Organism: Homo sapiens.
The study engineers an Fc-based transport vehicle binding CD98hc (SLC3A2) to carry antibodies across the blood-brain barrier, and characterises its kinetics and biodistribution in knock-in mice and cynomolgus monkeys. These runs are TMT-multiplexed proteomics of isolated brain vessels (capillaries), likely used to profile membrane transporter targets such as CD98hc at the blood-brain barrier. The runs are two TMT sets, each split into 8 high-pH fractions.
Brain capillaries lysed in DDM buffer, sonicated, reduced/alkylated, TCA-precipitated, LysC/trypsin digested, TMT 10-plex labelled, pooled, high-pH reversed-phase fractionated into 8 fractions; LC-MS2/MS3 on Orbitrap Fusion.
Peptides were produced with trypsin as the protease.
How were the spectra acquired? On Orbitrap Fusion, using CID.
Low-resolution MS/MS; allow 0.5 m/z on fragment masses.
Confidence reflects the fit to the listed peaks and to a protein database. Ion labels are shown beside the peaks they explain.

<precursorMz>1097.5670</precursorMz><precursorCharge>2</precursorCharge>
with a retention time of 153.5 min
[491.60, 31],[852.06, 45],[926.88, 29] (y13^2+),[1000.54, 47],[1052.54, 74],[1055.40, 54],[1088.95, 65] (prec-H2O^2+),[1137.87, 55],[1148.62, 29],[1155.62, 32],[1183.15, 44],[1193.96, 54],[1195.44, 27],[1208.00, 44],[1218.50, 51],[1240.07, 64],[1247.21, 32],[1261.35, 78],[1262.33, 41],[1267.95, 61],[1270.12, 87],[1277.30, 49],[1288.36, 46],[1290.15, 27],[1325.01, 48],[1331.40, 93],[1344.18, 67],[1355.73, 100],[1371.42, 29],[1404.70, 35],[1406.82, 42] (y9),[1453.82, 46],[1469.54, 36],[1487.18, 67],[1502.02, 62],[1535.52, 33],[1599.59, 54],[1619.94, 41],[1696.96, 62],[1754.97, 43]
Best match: [TMT6plex]-LEAMNQC[Carbamidomethyl]WESVLQK[TMT6plex]
Reliability: 55%
Measured neutral mass: 2193.119 Da